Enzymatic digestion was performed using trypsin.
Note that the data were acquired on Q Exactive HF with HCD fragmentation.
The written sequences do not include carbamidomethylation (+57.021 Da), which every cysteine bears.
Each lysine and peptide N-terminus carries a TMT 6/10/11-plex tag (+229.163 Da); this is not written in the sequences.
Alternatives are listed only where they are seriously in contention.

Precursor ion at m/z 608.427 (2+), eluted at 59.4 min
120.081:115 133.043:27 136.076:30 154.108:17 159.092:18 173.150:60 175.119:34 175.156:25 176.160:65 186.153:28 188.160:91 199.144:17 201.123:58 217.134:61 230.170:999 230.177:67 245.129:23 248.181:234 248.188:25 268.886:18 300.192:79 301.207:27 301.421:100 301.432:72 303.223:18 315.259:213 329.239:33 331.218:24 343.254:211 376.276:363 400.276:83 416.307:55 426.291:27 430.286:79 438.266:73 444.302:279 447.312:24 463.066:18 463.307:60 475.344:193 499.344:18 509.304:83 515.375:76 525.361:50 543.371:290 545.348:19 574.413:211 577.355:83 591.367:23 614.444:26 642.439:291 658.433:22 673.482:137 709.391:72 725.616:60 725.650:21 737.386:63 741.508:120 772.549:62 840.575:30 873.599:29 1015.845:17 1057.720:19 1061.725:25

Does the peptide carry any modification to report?
No, nothing to report.

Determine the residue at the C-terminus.
Lysine (K).

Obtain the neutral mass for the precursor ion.
Subtract 1.00728 from the m/z and multiply the result by 2: 1214.839 Da.

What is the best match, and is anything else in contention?
LTVVVVK, probability 99%

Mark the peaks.
intact tag at 230.170; y1 at 376.276; b4 at 642.439; b3 at 543.371; b2 at 444.302; a1 at 315.259; b1 at 343.254; y3 at 574.413; y2 at 475.344; y4 at 673.482; b5 at 741.508; internal TVV at 300.192; a3 at 515.375; y5 at 772.549; internal TV at 201.123; a2 at 416.307; b3-H2O at 525.361; b6 at 840.575; y6 at 873.599; b2-H2O at 426.291; a4 at 614.444; internal VV at 199.144